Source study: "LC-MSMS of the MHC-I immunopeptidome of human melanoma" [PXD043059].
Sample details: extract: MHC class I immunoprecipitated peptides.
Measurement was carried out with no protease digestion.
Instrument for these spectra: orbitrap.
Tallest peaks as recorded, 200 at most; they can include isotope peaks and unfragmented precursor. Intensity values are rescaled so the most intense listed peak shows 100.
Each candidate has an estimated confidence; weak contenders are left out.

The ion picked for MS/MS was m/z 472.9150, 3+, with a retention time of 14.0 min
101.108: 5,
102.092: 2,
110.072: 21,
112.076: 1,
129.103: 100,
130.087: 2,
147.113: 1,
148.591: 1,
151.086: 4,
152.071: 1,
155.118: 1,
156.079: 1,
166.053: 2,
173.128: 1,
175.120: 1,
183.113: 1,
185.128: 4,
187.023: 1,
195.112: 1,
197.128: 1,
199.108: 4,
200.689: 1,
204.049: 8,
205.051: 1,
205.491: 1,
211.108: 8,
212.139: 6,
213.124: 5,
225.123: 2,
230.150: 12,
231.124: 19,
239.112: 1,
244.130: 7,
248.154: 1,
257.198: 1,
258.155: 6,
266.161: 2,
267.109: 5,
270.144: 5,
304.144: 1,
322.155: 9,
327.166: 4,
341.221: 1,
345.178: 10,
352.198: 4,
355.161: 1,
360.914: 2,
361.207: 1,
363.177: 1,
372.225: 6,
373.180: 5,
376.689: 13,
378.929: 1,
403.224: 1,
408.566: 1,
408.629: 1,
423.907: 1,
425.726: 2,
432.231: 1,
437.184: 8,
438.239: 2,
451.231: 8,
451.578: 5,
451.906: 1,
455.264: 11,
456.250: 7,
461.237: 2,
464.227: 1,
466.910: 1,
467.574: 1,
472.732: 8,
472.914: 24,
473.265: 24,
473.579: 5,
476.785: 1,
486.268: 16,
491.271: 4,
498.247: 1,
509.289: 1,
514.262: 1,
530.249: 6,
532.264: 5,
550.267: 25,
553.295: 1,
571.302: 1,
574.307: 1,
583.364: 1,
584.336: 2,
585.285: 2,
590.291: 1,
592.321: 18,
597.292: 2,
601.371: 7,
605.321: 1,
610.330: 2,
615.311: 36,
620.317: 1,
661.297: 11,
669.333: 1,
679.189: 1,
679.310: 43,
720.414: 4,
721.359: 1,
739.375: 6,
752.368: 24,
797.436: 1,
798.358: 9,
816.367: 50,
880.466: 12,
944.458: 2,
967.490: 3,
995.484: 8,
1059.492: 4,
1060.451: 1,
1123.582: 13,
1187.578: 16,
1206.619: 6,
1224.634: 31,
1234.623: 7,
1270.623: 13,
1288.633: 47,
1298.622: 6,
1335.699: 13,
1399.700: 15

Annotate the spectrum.
- y1, 166.053
- y2, 322.155
- y3, 437.184
- y4, 550.267
- y5, 679.310
- y6, 816.367
- y7, 944.458
- y8, 1059.492
- y8^2, 530.249
- y9, 1187.578
- y10, 1288.633
- b2, 230.150
- b5, 601.371
- y2-64, 258.155
- y2-18, 304.144
- y4-64, 486.268
- y5-64, 615.311
- y5-18, 661.297
- y6-64, 752.368
- y6-18, 798.358
- y7-64, 880.466
- y7-17^2, 464.227
- y8-64^2, 498.247
- y9-64, 1123.582
- y9-18^2, 585.285
- y10-64, 1224.634
- y10-18, 1270.623
- b2-18, 212.139
- b2-17, 213.124
- b3-17, 341.221
- b4-18, 455.264
- b4-17, 456.250
- b5-18, 583.364
- b5-17, 584.336
- b6-18, 720.414
- b6-17^2, 361.207
- b7-17^2, 425.726
- a1, 101.108
- p-64^3, 451.578
- p-18^3, 466.910
- p^3, 472.914
- internal-KD, 244.130
- internal-KH, 266.161
- internal-HE, 267.109
- internal-TKD-18, 327.166
- internal-TKD, 345.178
- internal-KDK, 372.225
- internal-EIDR, 514.262
- imm H, 110.072

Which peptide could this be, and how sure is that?
KTKDKHEIDRM(ox) (prob. 0.99)